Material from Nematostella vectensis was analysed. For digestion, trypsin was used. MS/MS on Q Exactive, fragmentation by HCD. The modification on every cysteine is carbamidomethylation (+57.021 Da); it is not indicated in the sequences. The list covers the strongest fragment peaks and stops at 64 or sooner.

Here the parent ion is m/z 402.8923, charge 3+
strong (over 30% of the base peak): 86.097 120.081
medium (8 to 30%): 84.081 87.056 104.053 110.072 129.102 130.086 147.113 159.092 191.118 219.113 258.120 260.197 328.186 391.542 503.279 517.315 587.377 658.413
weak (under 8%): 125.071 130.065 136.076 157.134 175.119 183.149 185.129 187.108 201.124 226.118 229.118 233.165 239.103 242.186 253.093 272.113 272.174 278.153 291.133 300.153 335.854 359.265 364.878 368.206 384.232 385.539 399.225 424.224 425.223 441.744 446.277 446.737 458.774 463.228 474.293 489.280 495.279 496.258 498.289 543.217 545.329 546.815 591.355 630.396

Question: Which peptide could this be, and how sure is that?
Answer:
#1 NPIDHIAWIK: 99%

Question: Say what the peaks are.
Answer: 147.113 (y1), 260.197 (y2), 446.277 (y3), 517.315 (y4), 630.396 (y5), 384.232 (y6++), 441.744 (y7++), 498.289 (y8++), 546.815 (y9++), 364.878 (y9+++), 129.102 (y1-H2O), 130.086 (y1-NH3), 242.186 (y2-H2O), 489.280 (y8-H2O++), 87.056 (a1), 463.228 (internal PIDH), 84.081 (immonium K-NH3), 86.097 (immonium L/I), 110.072 (immonium H), 159.092 (immonium W)